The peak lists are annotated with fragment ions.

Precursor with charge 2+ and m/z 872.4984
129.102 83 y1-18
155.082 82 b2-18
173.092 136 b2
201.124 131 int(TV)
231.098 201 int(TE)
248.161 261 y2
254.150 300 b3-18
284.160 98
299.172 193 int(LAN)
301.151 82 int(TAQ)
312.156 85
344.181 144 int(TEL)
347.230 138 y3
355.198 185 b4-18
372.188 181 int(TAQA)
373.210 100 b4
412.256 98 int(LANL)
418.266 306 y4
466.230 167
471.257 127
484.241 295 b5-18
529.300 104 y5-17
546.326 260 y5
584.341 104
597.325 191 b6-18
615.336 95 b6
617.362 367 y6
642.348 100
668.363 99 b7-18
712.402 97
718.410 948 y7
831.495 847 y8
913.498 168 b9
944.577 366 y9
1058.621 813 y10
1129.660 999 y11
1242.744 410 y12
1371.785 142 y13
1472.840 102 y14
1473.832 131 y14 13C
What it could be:
1. ATVTELANLITAQAVTK, probability 99%
Formula: C76H134N20O26 | Theoretical neutral mass: 1742.9778 Da | Precursor mass error: +2.5 ppm | Matched intensity: 92% | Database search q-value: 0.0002 | Observed mass: 1742.982 Da | Order taken from the database: A1-T2, T16-K17

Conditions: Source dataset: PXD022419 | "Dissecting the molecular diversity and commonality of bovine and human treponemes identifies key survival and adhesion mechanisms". Sample details: organism: Treponema phagedenis; material: cell pellet. Protease: trypsin. Acquired on Q Exactive.